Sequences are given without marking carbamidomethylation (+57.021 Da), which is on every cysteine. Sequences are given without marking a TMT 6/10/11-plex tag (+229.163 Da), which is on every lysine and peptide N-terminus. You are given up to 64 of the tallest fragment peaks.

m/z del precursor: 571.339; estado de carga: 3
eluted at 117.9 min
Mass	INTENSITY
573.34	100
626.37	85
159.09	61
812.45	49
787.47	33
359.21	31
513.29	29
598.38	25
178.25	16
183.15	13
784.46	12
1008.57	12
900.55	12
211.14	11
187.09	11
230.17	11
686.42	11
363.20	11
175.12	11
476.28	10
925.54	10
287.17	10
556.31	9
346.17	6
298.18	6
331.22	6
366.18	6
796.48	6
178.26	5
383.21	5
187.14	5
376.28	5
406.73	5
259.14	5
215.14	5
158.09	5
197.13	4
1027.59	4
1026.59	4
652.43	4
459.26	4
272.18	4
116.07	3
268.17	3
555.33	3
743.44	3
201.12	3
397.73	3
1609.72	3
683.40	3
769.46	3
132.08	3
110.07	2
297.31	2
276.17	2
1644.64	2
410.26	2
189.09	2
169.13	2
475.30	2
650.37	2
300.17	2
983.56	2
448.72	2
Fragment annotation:
175.12  y1 +R
276.17  y2 +T
363.20  y3 +S
476.28  y4 +L
573.34  y5 +P
287.17  y5^2
686.42  y6 +I
787.47  y7 +T
900.55  y8 +L
359.21  b1 +E
513.29  b3 +PG
626.37  b4 +L
812.45  b5 +W
925.54  b6 +L
1026.59  b7 +T
158.09  y1-NH3
259.14  y2-NH3
346.17  y3-NH3
459.26  y4-NH3
555.33  y5-H2O
556.31  y5-NH3
769.46  y7-H2O
1008.57  b7-H2O
331.22  a1
598.38  a4
784.46  a5
183.15  int(IP-CO)
187.14  int(LT-CO)
189.09  int(ST)
197.13  int(LT-H2O)
201.12  int(LS)
211.14  int(IP)
215.14  int(LT)
268.17  int(PGL)
272.18  int(LW-CO)
298.18  int(PLS)
300.17  int(LW)
159.09  W immonium
230.17  intact tag
1027.59  b7 M+1
Assignment: EPGLWLTIPLSTR (99%)
Modifications: only the fixed ones; Chemical formula: C77[13C]4H131N18[15N]O21; Monoisotopic mass: 1710.9871 Da; Protein's organism: Desulfitobacterium hafniense; Observed mass: 1710.995 Da; Order not shown by the fragments: P2-G3

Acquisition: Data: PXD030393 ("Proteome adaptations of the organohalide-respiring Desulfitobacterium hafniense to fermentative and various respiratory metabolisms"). Organism(s): Desulfitobacterium hafniense DCB-2. Recorded for this sample: strain: DCB-2; material: cells; extract: OFF-Gel peptide fraction; fraction: 05. Cleaved with trypsin. Note that the data were acquired on Orbitrap Fusion Lumos with HCD fragmentation.